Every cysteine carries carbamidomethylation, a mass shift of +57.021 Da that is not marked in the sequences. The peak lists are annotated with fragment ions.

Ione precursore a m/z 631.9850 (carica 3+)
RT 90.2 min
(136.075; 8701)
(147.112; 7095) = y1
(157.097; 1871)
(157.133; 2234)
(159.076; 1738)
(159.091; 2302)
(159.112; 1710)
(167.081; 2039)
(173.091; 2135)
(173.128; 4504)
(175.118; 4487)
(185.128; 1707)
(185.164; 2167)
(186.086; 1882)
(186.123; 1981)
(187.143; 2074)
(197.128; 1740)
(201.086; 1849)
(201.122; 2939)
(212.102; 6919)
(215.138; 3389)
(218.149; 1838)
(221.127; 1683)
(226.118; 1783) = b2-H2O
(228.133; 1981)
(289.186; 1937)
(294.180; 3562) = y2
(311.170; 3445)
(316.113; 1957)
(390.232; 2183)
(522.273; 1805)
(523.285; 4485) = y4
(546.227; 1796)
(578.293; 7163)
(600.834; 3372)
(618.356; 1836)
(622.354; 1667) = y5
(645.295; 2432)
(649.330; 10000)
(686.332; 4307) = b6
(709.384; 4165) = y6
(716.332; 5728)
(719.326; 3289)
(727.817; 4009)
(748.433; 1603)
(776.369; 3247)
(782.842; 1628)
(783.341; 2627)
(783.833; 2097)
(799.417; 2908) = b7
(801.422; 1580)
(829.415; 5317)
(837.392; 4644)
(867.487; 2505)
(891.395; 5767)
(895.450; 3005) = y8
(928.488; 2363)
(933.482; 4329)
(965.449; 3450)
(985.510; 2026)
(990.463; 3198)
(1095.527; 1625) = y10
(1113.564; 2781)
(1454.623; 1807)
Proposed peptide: DKEEIAIAEDASVTQFK
Estimated probability: 0.99
Molecular formula: C82H132N20O31
Precursor mass error: -1.9 ppm
Intensity explained: 17%
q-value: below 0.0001
Protein's organism: Sparus aurata
Stretches of unproven order: D1-A6, A8-E9, D10-A11, T14-Q15
Further peaks fit a co-eluting peptide: GTSYHVAIVGAGMAGMTAAK, 3+, precursor 631.65. Ions: b2 (159.076) | y2 (218.149) | y3 (289.186) | y4 (390.232) | b5 (546.227) | y6 (578.293) | b6 (645.295) | y7 (649.330) | b7 (716.332) | b8 (829.415) | y9 (837.392) | b9 (928.488) | y11 (965.449) | b10 (985.510) | b12 (1113.564)

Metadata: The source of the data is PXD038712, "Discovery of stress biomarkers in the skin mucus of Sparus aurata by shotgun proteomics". The sample derives from Sparus aurata. Recorded for this sample: material: skin mucus; treatment: hypoxia. The sample was digested using trypsin. Instrument | Q Exactive.